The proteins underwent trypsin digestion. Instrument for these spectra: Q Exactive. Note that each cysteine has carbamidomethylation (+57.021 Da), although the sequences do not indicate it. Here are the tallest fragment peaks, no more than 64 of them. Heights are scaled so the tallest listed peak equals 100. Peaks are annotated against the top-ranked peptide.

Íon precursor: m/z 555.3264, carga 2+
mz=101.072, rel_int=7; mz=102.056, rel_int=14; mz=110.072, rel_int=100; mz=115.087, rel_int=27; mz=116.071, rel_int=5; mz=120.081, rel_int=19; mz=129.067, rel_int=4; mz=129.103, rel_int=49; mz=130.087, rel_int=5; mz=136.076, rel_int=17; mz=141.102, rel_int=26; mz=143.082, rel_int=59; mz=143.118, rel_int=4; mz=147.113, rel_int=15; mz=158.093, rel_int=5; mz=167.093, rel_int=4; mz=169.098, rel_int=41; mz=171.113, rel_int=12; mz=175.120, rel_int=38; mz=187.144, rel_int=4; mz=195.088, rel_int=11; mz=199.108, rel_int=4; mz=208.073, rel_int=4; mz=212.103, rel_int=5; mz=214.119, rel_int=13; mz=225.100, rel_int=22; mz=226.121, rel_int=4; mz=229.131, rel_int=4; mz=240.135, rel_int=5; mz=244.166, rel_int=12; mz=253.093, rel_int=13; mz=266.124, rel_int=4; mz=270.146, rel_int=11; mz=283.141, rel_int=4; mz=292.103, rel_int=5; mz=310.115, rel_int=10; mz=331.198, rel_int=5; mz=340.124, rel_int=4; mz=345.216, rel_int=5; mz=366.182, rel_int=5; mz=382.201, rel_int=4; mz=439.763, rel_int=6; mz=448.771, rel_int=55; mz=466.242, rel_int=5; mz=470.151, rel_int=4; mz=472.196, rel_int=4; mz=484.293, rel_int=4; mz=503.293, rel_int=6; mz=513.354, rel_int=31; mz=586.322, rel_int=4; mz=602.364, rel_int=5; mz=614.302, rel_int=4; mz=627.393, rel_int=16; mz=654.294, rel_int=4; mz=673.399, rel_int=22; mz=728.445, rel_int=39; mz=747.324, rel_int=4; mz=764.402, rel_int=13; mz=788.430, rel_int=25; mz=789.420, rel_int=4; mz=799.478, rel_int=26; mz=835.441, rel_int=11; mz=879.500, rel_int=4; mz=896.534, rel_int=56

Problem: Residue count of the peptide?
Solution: 11 residues in total.

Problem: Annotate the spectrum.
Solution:
m/z 175.120: y1 +R
m/z 513.354: y4 +PLK
m/z 627.393: y5 +N
m/z 728.445: y6 +T
m/z 799.478: y7 +A
m/z 896.534: y8 +P
m/z 448.771: y8++
m/z 484.293: y9++ +A
m/z 143.082: b2 +AA
m/z 214.119: b3 +A
m/z 158.093: y1-NH3
m/z 879.500: y8-NH3
m/z 439.763: y8-H2O++
m/z 789.420: b9-H2O
m/z 115.087: a2
m/z 141.102: int AP-CO
m/z 169.098: int AP
m/z 212.103: int NP
m/z 240.135: int AAP
m/z 270.146: int PAT

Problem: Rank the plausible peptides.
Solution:
#1 AAAPATNPLKR | 0.99

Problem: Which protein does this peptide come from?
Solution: Srp40 C-terminal domain-containing protein (NCU04047, Q7RZG9), residues 184 to 194.